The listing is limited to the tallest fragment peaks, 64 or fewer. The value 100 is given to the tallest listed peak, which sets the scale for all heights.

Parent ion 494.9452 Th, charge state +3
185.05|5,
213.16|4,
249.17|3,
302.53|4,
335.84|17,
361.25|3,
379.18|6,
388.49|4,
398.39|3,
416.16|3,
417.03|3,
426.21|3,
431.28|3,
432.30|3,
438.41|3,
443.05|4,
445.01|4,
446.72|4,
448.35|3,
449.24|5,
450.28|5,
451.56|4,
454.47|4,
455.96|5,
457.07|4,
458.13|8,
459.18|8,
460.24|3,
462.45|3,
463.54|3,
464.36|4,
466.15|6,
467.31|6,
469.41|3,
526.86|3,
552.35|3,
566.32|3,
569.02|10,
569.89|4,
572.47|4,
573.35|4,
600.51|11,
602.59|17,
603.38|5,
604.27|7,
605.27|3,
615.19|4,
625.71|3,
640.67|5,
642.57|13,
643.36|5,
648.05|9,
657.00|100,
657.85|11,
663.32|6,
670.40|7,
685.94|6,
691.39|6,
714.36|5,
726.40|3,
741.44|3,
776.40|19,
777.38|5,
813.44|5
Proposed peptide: AVIFHGTSPVLWR (firm)
Modified residues: none | Elemental formula: C71H107N19O16 | Calculated mass: 1481.8143 Da | Error: -0.4 ppm | Bond coverage: 6 of 12 | Protein: Pre-mRNA-splicing factor Syf1-like N-terminal HAT-repeats domain-containing protein (TCDM_02917, V5B545) | Protein's organism: Trypanosoma cruzi | Order not shown by the fragments: A1-V2, H5-T7, P9-L11, W12-R13
Fragment ions: 335.84 y_5²⁺ | 361.25 y_2 | 431.28 b_4 | 600.51 y_10²⁺ | 648.05 y_11-H2O²⁺ | 657.00 y_11²⁺ | 670.40 y_5 | 726.40 b_7 | 813.44 b_8

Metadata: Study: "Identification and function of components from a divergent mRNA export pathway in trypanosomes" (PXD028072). Sampled organism(s): Trypanosoma cruzi Dm28c. Digestion of the proteins employed trypsin. Run on LTQ Orbitrap XL ETD. Fragment masses are of low resolution, good to about 0.5 m/z.